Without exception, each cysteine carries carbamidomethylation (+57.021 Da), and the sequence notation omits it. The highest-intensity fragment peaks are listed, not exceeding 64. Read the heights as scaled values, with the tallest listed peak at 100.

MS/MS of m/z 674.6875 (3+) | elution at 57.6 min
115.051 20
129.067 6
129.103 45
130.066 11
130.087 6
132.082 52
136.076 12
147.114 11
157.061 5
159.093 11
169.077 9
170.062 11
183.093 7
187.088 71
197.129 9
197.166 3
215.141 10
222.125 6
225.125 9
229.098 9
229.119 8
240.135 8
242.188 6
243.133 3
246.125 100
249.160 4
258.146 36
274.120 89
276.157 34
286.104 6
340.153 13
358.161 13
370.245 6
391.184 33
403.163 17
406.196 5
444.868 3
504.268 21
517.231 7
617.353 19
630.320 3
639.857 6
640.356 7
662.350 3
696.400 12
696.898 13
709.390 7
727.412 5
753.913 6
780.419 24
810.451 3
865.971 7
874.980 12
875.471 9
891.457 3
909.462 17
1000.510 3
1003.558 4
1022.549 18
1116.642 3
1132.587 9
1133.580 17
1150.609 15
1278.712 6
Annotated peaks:
129.103  y1-H2O
130.066  y2-NH3++
130.087  y1-NH3
136.076  imm. Y
147.114  y1
159.093  imm. W
187.088  y3-H2O++
215.141  internal EI-CO
225.125  internal EI-H2O
229.119  internal ID
242.188  internal LK
243.133  internal EI
246.125  a2
258.146  y2-H2O
274.120  b2
276.157  y2
340.153  internal EID-H2O
358.161  internal EID
370.245  internal LKQ
391.184  y3
403.163  b3
406.196  internal LEY
504.268  y4
617.353  y5
639.857  y10++
640.356  y10++ 13C
696.400  y11++
696.898  y11++ 13C
753.913  y12++
780.419  y6
810.451  y13++
865.971  y14-H2O++
874.980  y14++
891.457  y7-H2O
909.462  y7
1000.510  b8
1022.549  y8
1132.587  y9-H2O
1133.580  y9-NH3
1150.609  y9
1278.712  y10
Proposed sequence: SWEIDLKQLEYLIDEK
Estimated probability: 99%
Theoretical neutral mass: 2021.0357 Da
Mass error: +2.4 ppm
Bond coverage: 14 of 15
Species: Homo sapiens
Residues whose order the peaks leave open: S1-W2

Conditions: The sample material stems from Homo sapiens. Digested with trypsin. Fragmentation = HCD.